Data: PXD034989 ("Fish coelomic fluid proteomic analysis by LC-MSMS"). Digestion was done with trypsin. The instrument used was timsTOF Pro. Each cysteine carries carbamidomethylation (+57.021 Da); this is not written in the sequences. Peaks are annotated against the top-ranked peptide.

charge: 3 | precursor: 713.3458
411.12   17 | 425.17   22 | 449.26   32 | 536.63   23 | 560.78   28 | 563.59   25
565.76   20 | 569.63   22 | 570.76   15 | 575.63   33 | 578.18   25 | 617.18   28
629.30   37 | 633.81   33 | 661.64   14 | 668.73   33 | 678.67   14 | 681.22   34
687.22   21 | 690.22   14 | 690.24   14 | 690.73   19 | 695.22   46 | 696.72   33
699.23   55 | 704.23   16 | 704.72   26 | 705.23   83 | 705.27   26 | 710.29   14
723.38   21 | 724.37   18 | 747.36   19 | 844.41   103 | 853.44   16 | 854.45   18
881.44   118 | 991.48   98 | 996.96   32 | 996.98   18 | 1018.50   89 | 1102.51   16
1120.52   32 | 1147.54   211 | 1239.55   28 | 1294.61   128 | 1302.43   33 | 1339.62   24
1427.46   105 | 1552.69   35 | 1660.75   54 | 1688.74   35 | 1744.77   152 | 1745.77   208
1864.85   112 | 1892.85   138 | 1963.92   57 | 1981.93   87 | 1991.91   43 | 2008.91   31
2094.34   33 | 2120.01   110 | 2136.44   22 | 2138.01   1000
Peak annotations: 747.36 y(6), 844.41 y(7) +P, 991.48 y(8) +F, 1120.52 y(9) +E, 629.30 y(10)²⁺ +H, 1981.93 y(18), 723.38 b(7), 881.44 b(9) +SA, 1018.50 b(10) +H, 1147.54 b(11) +E, 1294.61 b(12) +F, 1688.74 b(15) +PCH, 1745.77 b(16) +G, 1892.85 b(17) +F, 1991.91 b(18) +V, 1102.51 y(9)-H2O, 1963.92 y(18)-H2O, 565.76 b(11)-NH3²⁺, 1660.75 a(15), 1864.85 a(17), 2138.01 parent, 425.17 int(ESAH)
Leading candidate: RPSGVPESAHEFPCHGFVK
Est. probability: 0.99
Alternative assignments: none in contention
Error: -0.4 ppm; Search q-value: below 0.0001; From protein: Antihemorrhagic factor cHLP-B (ahsg1, A0A6P6J1V4); Observed mass: 2137.016 Da